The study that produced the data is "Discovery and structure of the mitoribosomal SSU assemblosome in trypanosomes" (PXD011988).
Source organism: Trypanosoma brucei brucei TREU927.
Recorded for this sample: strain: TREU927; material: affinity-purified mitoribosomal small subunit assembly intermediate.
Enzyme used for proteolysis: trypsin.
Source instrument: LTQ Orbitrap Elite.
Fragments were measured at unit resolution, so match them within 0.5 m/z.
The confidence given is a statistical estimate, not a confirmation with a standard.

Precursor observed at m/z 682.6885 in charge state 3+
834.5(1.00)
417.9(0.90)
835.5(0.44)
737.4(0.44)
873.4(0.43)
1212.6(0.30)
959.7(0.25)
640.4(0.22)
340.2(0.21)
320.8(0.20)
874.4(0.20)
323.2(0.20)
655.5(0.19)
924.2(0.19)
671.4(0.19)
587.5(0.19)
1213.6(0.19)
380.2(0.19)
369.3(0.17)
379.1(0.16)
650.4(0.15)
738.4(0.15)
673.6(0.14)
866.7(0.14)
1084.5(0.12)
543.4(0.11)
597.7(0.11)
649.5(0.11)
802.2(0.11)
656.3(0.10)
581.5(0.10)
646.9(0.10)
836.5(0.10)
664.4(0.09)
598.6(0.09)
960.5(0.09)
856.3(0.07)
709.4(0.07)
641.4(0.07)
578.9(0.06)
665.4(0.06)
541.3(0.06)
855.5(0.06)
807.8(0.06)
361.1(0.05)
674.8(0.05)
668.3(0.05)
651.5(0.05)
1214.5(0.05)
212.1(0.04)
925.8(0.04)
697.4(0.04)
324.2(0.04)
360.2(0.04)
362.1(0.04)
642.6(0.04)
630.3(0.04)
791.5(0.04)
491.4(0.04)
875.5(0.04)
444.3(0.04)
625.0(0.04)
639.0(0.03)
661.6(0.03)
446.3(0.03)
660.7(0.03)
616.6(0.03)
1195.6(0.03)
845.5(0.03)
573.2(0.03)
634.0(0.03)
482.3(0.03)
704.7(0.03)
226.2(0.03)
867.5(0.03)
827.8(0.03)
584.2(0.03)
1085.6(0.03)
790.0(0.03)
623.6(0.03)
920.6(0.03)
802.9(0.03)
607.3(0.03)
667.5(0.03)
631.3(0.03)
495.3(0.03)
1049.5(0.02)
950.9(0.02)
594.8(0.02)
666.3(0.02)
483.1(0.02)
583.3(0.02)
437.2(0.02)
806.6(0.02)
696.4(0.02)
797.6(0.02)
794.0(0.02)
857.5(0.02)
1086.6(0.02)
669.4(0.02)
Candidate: KADEWGWPNKPPPPTGLR - high
Modified residues: none | Monoisotopic mass: 2045.0483 Da | Precursor error: -2.3 ppm | Backbone bonds with an ion: 12 of 17 | From protein: Large ribosomal subunit protein uL23m (Tb11.03.0260, Q387G3) | Residues: 108-125 | Organism: Trypanosoma brucei
Annotated peaks:
320.8 → y6^2
369.3 → y7^2
417.9 → y8^2
444.3 → b4
446.3 → y4
543.4 → y5
587.5 → y11^2
597.7 → b10-18^2
630.3 → b5
640.4 → y6
641.4 → y6 M+1
655.5 → b11^2
671.4 → y12-18^2
737.4 → y7
738.4 → y7 M+1
802.2 → y14^2
834.5 → y8
835.5 → y8 M+1
856.3 → b7-17
866.7 → y15^2
873.4 → b7
874.4 → b7 M+1
924.2 → y16^2
959.7 → y17^2
1084.5 → b9
1085.6 → b9 M+1
1212.6 → b10
1213.6 → b10 M+1